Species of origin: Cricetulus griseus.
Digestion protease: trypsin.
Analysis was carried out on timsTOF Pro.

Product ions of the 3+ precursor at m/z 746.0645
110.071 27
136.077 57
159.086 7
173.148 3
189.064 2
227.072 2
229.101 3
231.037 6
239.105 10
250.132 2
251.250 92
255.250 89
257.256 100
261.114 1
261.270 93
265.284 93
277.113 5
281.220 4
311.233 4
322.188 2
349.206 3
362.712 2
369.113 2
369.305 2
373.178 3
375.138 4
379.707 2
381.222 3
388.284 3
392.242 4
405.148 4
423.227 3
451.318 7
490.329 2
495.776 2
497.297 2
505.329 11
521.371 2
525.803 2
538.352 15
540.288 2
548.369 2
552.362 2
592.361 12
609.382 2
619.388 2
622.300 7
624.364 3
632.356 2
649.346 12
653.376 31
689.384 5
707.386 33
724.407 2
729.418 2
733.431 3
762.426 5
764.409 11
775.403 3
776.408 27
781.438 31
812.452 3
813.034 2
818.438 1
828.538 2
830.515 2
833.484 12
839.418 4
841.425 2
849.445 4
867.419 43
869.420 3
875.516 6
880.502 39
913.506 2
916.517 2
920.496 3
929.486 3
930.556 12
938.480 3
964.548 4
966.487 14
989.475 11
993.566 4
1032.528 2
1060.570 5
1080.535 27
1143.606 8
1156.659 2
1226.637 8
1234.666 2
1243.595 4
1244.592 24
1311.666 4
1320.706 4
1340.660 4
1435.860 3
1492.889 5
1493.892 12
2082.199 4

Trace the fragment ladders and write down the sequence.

The precursor sits at m/z 746.0645 with charge 3+, so the neutral mass is 2235.172 Da.

The y ions, taken from the C-terminus, build up from water plus a proton (19.018):
y1 451.318: +432.300 = K(+304.21)
y2 538.352: +87.034 = S
y3 653.376: +115.024 = D
y4 781.438: +128.062 = Q
y5 880.502: +99.064 = V
y7 1156.659: +276.157 = a gap that fits L/I + Y (order open)
What remains between the final y ion and the whole peptide (MH+)? 1079.52 = unidentified residues

Start at 1.007 (a proton) and follow the b series from the N-terminus:
b1 392.242: +391.235 = S with the terminal +304.21
b2 505.329: +113.087 = L/I
b3 592.361: +87.032 = S
b4 707.386: +115.025 = D
b5 867.419: +160.033 = C(+57.02)
b6 966.487: +99.068 = V
b7 1080.535: +114.048 = N
b8 1243.595: +163.060 = Y

The complement of y 880.502 lies 113.09 from b 1243.595: L/I

The spectrum is assigned to (+304.21)-SLSDC(+57.02)VNYIVQDSK(+304.21), calculated mass 2235.170 Da. The mass differences alone cannot distinguish L from I.

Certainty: 99%
Annotation:
451.318: y1
538.352: y2
653.376: y3
781.438: y4
880.502: y5
497.297: y6^2
1156.659: y7
392.242: b1
505.329: b2
592.361: b3
707.386: b4
867.419: b5
966.487: b6
1080.535: b7
1243.595: b8
764.409: y4-NH3
689.384: b4-H2O
839.418: a5
136.077: Y immonium